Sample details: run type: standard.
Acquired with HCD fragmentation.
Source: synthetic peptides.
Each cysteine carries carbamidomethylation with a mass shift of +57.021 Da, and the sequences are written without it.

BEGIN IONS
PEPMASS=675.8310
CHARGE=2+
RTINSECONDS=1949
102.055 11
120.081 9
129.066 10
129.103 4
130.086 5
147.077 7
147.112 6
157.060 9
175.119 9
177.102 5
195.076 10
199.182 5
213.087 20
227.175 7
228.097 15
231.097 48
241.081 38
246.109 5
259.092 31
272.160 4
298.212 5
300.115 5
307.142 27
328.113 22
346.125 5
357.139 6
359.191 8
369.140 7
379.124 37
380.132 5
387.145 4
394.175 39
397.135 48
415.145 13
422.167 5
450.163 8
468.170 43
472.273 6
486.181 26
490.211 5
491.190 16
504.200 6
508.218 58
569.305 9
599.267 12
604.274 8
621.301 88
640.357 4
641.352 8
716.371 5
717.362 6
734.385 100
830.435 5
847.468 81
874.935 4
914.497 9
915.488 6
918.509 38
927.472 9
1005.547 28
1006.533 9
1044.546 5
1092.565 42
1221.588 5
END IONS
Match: EESSALLLNSCK, probability 0.99
Modifications: only the fixed ones; Molecular formula: C55H95N15O22S; Theoretical neutral mass: 1349.6497 Da; Precursor neutral mass: 1349.647 Da; Stretches of unproven order: none
Annotated peaks: 102.055 a1 | 129.103 y1-H2O | 130.086 y1-NH3 | 147.112 y1 | 199.182 int. LL-CO | 227.175 int. LL | 228.097 int. SSA-H2O | 231.097 a2 | 241.081 b2-H2O | 246.109 int. SSA | 259.092 b2 | 272.160 int. SAL | 298.212 int. ALL | 307.142 y2 | 328.113 b3-H2O | 346.125 b3 | 359.191 int. SSAL | 394.175 y3 | 415.145 b4-H2O | 486.181 b5-H2O | 490.211 y4-H2O | 491.190 y4-NH3 | 508.218 y4 | 599.267 b6-H2O | 604.274 y5-NH3 | 621.301 y5 | 716.371 y6-H2O | 717.362 y6-NH3 | 734.385 y6 | 830.435 y7-NH3 | 847.468 y7 | 918.509 y8 | 1005.547 y9 | 1092.565 y10